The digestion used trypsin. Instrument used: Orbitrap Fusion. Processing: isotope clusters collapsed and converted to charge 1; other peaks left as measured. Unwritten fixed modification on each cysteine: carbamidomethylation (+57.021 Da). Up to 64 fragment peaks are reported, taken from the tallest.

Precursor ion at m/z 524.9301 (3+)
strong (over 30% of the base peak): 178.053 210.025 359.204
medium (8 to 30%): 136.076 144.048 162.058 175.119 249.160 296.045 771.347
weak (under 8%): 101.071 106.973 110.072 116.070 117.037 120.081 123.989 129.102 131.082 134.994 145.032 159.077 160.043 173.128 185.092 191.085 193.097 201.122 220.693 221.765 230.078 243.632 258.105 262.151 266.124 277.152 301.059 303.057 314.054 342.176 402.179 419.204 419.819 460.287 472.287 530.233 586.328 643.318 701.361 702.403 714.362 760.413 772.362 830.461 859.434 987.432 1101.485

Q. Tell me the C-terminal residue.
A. R, that is, arginine.

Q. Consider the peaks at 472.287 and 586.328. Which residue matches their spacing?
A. The separation is 114.041, consistent with asparagine (N) at residue mass 114.043.

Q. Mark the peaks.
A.
175.119  y1+
262.151  y2+
359.204  y3+
472.287  y4+
586.328  y5+
701.361  y6+
859.434  y8+
402.179  b3+
530.233  b4+
643.318  b5+
714.362  b6+
1101.485  b10+
342.176  y3-NH3+
101.071  imm(Q)
110.072  imm(H)
136.076  imm(Y)

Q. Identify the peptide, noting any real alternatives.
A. YTHQLASADNIPSR (confidence 0.99)

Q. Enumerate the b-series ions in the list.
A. b3, b4, b5, b6 and b10.

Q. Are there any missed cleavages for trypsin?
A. No missed sites.

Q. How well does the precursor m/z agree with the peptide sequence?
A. Against the calculated m/z of 524.9303, the error is -0.5 ppm.

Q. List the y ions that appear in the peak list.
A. y1, y2, y3, y4, y5, y6 and y8.